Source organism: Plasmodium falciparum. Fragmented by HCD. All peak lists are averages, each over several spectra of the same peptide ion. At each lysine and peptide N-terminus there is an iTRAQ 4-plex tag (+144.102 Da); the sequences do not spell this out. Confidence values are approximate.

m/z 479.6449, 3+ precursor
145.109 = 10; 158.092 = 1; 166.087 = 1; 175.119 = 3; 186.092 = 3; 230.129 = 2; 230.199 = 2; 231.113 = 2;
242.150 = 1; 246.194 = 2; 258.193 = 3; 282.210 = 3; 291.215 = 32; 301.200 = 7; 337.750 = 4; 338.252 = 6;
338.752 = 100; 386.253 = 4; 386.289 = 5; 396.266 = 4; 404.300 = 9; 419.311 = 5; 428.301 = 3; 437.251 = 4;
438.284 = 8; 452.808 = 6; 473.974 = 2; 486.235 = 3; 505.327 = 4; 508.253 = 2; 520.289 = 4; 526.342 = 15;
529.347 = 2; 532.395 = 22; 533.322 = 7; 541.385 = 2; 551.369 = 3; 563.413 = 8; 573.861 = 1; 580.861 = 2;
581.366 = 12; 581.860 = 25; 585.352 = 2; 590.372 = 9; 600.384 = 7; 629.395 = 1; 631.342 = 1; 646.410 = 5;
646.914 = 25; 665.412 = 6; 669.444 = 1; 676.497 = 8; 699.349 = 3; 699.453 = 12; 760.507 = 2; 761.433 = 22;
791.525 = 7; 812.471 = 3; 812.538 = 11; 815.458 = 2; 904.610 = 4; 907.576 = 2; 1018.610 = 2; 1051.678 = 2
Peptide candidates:
1. IQFLDLKK, firm
PTMs: only the fixed ones
Chemical formula: C60[13C]9H117N14[15N]3O15
Residues whose order the peaks leave open: none
Explained peaks:
291.215  y1
563.413  y2
282.210  y2^2
676.497  y3
338.752  y3^2
791.525  y4
396.266  y4^2
904.610  y5
452.808  y5^2
1051.678  y6
526.342  y6^2
590.372  y7^2
258.193  b1
386.253  b2
533.322  b3
646.410  b4
761.433  b5
573.861  b7^2
581.366  y7-H2O^2
581.860  y7-NH3^2
230.199  a1
505.327  a3
473.974  precursor-NH3^3
386.289  internal-LK
145.109  whole tag